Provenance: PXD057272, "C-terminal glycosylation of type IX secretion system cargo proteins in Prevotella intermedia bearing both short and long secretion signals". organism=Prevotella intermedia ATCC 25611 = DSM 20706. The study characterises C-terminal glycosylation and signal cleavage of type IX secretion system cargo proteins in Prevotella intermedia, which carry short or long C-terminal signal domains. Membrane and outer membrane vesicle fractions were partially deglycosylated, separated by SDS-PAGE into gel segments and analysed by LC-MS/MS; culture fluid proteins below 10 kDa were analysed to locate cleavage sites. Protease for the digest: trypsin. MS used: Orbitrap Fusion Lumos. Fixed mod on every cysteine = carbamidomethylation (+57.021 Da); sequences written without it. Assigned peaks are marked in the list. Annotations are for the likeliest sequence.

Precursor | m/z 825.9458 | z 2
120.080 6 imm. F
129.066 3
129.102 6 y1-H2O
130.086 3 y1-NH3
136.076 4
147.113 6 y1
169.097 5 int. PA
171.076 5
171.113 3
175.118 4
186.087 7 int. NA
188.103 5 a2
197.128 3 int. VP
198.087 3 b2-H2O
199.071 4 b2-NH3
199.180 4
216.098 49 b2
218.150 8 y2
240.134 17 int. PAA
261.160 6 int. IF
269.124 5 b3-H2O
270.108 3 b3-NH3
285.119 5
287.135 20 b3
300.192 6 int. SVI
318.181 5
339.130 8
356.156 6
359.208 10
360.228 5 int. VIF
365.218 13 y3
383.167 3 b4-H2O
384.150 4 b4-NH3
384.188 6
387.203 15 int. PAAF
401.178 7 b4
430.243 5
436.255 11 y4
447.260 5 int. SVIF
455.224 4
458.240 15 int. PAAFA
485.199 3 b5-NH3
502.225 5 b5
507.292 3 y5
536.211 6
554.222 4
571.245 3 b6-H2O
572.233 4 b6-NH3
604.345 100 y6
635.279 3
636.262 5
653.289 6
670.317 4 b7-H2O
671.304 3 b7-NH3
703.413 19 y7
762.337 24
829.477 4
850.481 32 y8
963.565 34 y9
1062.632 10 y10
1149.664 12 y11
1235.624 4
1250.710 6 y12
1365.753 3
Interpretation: TNANTSVIFVPAAFAK - almost certain, 99%
Mods: none; Calculated monoisotopic mass: 1649.8777 Da; Intensity explained: 78%; Protein: Succinate--CoA ligase [ADP-forming] subunit alpha (sucD, A0A0H5B3L8); Taxon: Prevotella intermedia; Observed mass: 1649.877 Da; Residues whose order the peaks leave open: T1-N2